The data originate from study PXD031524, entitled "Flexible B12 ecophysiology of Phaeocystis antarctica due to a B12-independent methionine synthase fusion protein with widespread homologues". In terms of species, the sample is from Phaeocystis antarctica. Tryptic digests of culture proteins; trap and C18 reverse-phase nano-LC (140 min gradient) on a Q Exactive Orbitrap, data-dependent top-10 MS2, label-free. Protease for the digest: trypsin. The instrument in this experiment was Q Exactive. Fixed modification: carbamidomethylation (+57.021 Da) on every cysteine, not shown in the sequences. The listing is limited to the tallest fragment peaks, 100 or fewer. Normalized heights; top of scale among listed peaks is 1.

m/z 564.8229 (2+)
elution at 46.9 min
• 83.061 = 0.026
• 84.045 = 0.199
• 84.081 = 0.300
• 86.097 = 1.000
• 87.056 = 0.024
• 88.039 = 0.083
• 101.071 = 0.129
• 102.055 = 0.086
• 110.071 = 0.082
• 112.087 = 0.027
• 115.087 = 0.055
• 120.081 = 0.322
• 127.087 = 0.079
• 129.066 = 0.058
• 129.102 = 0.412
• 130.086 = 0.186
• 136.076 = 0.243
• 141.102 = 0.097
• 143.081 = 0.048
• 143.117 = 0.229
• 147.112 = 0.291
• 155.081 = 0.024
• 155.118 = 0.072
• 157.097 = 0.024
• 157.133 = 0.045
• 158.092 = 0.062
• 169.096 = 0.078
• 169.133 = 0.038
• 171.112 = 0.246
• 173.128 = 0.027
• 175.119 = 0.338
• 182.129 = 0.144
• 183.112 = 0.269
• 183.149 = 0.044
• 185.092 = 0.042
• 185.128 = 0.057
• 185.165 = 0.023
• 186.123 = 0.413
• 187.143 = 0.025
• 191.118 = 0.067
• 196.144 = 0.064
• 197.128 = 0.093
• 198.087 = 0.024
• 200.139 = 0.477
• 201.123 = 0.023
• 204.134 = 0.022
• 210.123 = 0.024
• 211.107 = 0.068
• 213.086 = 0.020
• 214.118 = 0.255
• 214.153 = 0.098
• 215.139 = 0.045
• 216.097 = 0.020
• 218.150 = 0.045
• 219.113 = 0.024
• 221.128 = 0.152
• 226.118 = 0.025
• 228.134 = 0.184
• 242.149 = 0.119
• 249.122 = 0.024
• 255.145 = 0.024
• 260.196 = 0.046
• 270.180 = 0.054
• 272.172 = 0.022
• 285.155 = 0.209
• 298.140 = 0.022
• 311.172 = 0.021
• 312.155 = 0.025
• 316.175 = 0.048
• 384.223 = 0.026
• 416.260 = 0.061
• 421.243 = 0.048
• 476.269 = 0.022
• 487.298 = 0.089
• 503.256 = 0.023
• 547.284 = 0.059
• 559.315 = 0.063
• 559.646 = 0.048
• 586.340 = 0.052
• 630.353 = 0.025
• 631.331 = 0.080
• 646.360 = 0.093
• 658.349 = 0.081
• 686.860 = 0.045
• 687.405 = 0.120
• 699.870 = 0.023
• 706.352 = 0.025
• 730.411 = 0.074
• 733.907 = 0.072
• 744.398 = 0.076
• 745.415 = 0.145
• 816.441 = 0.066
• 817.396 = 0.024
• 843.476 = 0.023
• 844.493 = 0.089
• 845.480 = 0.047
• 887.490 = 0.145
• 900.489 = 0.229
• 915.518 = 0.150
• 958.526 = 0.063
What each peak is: E-18 immonium at 84.045, L/I immonium at 86.097, E immonium at 102.055, R-17 immonium at 112.087, a2 at 143.117, y1-17 at 158.092, b2 at 171.112, y1 at 175.119, a3 at 214.153, int VAG at 228.134, b3 at 242.149, y4 at 416.260, y5 at 487.298, y7 at 687.405, y9 at 887.490, y10 at 958.526
Top candidate: AVAAETVAGALR
Probability: 98%
Calculated mass: 1127.6299 Da; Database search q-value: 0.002; Protein match: Chalcone-flavonone isomerase family protein (PANT1444_LOCUS14252, A0A7S0EWV9); Location: 65-76; Taxon: Phaeocystis antarctica; Measured neutral mass: 1127.631 Da; Order not fixed by the main ion series: A1-V2, A4-E5, T6-V7, G9-L11